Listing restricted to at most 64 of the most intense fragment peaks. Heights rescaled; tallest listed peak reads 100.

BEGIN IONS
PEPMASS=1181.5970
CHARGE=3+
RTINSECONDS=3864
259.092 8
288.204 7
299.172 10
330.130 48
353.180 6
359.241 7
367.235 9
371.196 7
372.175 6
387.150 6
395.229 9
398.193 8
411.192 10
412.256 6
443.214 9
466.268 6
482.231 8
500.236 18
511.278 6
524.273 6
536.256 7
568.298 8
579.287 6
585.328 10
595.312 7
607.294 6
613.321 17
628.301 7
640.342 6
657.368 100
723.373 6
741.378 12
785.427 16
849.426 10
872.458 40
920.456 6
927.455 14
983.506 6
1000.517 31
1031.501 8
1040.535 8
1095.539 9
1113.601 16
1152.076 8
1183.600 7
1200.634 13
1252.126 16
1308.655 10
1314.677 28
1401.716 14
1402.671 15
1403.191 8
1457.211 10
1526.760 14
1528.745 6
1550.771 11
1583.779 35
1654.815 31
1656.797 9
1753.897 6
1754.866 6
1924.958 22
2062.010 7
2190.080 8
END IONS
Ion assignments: 259.092 int(EE) | 288.204 y2+ | 299.172 int(GLQ) | 330.130 b3+ | 359.241 y3+ | 371.196 int(AEIG) | 372.175 int(EEL) | 412.256 int(LGLQ) | 443.214 b4+ | 500.236 b5+ | 585.328 a6+ | 595.312 b6-H2O+ | 613.321 b6+ | 640.342 y6-NH3+ | 657.368 y6+ | 723.373 b7-H2O+ | 741.378 b7+ | 785.427 y7+ | 872.458 y8+ | 927.455 b8+ | 1000.517 y9+ | 1031.501 y20++ | 1040.535 b9+ | 1095.539 y22++ | 1113.601 y10+ | 1152.076 y23++ | 1183.600 y11-NH3+ | 1200.634 y11+ | 1252.126 y25++ | 1308.655 y26++ | 1314.677 y12+ | 1457.211 y28-NH3++ | 1526.760 y14+ | 1550.771 y30++ | 1583.779 y15+ | 1654.815 y16+ | 1753.897 y17+ | 1924.958 y19+ | 2062.010 y20+ | 2190.080 y22+
Likeliest peptide: AEELGLQWIAEIGAHGNVAGPDNSLQSQPSNAIR
Match confidence: 99%
PTMs: none | Formula: C152H240N46O52 | Theoretical neutral mass: 3541.7550 Da | Error: +4.0 ppm | Explained intensity: 78% | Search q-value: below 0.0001

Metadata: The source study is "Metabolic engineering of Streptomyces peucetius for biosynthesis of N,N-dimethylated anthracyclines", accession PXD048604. Sample: Streptomyces peucetius subsp. caesius. The peptides come from proteins digested with trypsin. Acquisition details: instrument Q Exactive HF, fragmentation HCD.